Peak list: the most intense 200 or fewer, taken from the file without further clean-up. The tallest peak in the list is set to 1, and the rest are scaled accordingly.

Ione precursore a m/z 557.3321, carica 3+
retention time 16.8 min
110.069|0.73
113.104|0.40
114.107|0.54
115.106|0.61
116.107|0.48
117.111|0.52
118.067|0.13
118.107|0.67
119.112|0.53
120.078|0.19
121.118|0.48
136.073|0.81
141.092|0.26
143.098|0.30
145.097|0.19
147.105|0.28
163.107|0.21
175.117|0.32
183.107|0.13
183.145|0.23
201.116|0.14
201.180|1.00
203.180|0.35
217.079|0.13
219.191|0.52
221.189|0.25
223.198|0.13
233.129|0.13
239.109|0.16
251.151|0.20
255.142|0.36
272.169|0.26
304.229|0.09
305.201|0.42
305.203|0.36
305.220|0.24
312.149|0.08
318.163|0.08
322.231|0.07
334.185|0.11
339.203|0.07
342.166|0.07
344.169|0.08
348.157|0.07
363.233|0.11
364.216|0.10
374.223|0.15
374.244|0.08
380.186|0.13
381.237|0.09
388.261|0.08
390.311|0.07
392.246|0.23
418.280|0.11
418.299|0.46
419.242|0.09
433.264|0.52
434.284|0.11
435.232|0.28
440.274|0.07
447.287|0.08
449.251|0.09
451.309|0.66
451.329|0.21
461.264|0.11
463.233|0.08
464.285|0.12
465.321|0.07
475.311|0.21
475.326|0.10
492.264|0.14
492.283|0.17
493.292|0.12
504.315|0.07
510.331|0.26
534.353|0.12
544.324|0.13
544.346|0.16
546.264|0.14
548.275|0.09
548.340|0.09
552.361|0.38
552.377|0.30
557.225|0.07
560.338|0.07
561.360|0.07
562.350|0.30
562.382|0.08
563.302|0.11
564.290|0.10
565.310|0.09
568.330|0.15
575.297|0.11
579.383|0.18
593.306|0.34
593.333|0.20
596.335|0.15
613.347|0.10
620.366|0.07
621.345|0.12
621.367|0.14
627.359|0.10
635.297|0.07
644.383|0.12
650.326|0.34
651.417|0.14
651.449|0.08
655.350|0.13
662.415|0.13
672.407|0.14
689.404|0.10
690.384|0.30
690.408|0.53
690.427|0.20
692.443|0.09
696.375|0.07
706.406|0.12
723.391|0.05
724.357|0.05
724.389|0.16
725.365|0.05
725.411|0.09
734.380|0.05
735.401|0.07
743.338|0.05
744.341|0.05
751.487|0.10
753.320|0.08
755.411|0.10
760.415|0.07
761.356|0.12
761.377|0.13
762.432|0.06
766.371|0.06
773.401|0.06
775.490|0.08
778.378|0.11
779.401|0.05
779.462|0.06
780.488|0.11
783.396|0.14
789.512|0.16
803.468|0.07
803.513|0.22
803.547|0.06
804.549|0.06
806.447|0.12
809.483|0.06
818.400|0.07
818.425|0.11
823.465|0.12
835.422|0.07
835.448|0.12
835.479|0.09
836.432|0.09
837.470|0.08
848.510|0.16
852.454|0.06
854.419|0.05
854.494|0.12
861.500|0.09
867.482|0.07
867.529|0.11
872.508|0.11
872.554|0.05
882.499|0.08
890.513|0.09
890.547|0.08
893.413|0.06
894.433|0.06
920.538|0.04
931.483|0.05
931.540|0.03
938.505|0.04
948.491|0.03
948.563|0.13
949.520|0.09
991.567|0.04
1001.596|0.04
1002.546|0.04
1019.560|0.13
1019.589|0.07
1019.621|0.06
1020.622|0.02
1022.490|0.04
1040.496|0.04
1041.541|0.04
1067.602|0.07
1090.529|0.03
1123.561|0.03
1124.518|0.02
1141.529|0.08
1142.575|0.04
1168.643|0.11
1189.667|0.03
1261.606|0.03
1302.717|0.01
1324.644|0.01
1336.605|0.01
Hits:
#1 (+304.21)-IGSQISEVTK(+304.21) (confidence 90%)
Modified residues: an iTRAQ 8-plex tag on the N-terminus and an iTRAQ 8-plex tag on K10
Monoisotopic mass: 1668.9872 Da
Error: -7.6 ppm
Observed mass: 1668.974 Da
Order taken from the database: I5-S6
Peak assignments: 113.104 -> tag reporter, 114.107 -> tag reporter, 115.106 -> tag reporter, 116.107 -> tag reporter, 117.111 -> tag reporter, 118.107 -> tag reporter, 119.112 -> tag reporter, 121.118 -> tag reporter, 418.299 -> b1, 434.284 -> y1-NH3, 451.309 -> y1, 475.311 -> b2, 534.353 -> a3, 544.346 -> b3-H2O, 552.361 -> y2, 562.350 -> b3, 662.415 -> a4, 672.407 -> b4-H2O, 690.408 -> b4, 780.488 -> y4, 872.508 -> b6-H2O, 890.513 -> b6, 991.567 -> a7, 1002.546 -> b7-NH3, 1019.560 -> b7

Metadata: Species sampled: Arachis hypogaea. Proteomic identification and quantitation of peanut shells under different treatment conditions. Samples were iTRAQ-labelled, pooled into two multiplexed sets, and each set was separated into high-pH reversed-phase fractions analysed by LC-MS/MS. The sample: run type: fraction series; material: shell; extract: high-pH reversed-phase peptide fraction; itraq channels: mixed treatment conditions. Digestion was done with trypsin. Spectrometer: TripleTOF 5600.